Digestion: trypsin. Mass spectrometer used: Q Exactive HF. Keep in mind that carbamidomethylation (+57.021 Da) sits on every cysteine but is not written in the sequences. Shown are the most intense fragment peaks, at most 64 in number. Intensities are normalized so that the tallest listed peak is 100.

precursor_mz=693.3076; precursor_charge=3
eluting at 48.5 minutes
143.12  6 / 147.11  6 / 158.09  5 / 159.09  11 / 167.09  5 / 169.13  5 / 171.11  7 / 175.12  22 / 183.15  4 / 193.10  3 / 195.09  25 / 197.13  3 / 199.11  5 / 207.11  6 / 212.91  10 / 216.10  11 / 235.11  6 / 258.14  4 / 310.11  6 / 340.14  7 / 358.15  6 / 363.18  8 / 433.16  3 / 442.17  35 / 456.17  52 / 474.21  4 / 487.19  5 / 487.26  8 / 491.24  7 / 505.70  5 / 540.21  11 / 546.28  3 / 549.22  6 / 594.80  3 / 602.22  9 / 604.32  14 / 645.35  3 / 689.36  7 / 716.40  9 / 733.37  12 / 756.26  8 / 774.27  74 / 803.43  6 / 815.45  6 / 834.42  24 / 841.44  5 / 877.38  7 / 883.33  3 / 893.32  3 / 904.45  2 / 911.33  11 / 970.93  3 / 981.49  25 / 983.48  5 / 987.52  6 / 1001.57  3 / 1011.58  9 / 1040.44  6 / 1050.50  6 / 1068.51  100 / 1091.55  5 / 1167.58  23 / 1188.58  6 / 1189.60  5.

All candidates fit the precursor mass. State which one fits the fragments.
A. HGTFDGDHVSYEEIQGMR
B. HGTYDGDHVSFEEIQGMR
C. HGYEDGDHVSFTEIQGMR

Selected: C, HGYEDGDHVSFTEIQGMR. Matched b and y ions by option: 7 for A, 9 for B and 19 for C.

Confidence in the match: 99%
Explained peaks: 1068.51 = y9, 774.27 = b7, 456.17 = b8++, 981.49 = y8, 195.09 = b2, 834.42 = y7, 1167.58 = y10, 175.12 = y1, 604.32 = y5, 733.37 = y6, 911.33 = b8, 540.21 = b10-H2O++, 602.22 = b5, 363.18 = y3, 756.26 = b7-H2O, 491.24 = y4, 340.14 = b3-H2O, 358.15 = b3, 549.22 = b10++, 310.11 = int GDH, 235.11 = int SF, 207.11 = int SF-CO, 1050.50 = y9-H2O, 167.09 = a2, 505.70 = b9++, 487.19 = b4, 158.09 = y1-NH3, 474.21 = y4-NH3, 893.32 = b8-H2O, 970.93 = y17++, 883.33 = a8